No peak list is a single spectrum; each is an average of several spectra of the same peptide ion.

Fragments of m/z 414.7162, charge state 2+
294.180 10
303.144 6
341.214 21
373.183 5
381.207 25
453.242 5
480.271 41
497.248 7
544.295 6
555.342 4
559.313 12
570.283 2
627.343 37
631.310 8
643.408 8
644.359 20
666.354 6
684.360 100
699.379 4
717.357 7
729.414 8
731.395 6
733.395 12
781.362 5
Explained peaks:
294.180 y2+
381.207 y3+
480.271 y4+
627.343 y5+
684.360 y6+
666.354 y6-H2O+
ID: GSGFVSFK
How sure: 99%
Theoretical neutral mass: 827.4178 Da | Explained intensity: 60%

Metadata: Organism: Zea mays. Peptides were fragmented with CID.